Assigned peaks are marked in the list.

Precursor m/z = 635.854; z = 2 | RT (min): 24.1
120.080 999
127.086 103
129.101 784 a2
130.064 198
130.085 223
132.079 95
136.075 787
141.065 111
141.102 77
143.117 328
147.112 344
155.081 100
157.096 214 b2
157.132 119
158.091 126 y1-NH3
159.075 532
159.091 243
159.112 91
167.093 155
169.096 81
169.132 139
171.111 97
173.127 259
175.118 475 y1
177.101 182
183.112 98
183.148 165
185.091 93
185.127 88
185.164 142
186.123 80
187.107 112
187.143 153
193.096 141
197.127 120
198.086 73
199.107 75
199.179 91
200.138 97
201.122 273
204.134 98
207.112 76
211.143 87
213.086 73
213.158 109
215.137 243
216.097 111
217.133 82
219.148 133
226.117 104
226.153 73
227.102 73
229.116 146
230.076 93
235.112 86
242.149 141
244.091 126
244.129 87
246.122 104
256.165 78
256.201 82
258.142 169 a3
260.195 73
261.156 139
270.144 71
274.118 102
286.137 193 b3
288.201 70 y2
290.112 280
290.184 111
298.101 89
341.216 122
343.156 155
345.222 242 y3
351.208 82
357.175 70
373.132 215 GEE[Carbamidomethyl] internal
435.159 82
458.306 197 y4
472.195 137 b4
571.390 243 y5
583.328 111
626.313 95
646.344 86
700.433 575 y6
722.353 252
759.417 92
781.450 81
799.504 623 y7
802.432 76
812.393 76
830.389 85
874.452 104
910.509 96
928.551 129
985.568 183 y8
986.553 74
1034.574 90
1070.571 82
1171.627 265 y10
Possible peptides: {"VGEE[Carbamidomethyl]VEILGLR": 0.50, "VGE[Carbamidomethyl]EVEILGLR": 0.20}
The peaks do not settle the modification site.
Precursor neutral mass: 1269.693 Da

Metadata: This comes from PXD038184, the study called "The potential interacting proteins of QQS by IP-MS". Species: Arabidopsis thaliana. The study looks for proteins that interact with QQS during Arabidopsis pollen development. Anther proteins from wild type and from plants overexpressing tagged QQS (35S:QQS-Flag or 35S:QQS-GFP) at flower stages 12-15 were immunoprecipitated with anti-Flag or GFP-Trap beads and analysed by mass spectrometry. Sample details: material: anthers; time: flower stage 12-15; extract: immunoprecipitate. The protein sample was treated with trypsin for digestion. Peptides were fragmented with HCD and the spectra were recorded on LTQ.